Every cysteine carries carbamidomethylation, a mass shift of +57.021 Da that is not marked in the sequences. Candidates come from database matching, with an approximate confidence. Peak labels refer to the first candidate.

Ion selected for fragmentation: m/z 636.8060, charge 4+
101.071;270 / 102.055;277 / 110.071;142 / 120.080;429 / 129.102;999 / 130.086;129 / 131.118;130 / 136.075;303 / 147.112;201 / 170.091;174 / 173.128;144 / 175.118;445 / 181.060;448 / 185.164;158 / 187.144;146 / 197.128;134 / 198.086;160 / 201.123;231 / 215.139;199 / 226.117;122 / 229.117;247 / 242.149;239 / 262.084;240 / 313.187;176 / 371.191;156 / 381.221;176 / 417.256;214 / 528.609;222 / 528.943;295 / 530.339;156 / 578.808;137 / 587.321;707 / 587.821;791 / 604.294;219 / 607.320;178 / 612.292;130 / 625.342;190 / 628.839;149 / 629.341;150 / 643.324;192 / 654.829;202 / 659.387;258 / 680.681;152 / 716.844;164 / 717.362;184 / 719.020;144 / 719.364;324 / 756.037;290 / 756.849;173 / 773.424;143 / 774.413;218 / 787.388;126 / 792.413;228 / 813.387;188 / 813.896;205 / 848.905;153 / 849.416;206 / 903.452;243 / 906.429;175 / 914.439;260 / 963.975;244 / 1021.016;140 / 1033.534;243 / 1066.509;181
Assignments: imm. Q at 101.07 | imm. E at 102.06 | imm. F at 120.08 | imm. Y at 136.08 | y1 at 175.12 | b2-CH4SO at 198.09 | b2 at 262.08 | y3 at 417.26 | y12 3+ at 528.61 | y12 3+ iso1 at 528.94 | y4 at 530.34 | y10 2+ at 654.83 | y5 at 659.39 | y16 3+ at 680.68 | y17 3+ at 719.02 | y6 at 774.41 | y12 2+ at 792.41 | y7 at 903.45 | y14 2+ at 914.44 | y15 2+ at 963.98 | y8 at 1066.51
Ranking: {"NM[Oxidation]QDLVEDFKNKYEDEINKR": 0.99}
PTMs: oxidation on M2
Chemical formula: C108H170N30O39S
Theoretical neutral mass: 2543.1962 Da
Protein: Keratin, type II cytoskeletal 5 (KRT5, P13647)
Location: 246-265
Observed mass: 2543.195 Da
Residues whose order the peaks leave open: N1-M2, E7-D8, F9-K10, N11-K12, N18-K19

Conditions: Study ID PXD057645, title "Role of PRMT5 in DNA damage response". Species: Homo sapiens. The peptides result from digestion with trypsin. Mass spectrometer: Orbitrap Exploris 240. Fragmentation method: HCD.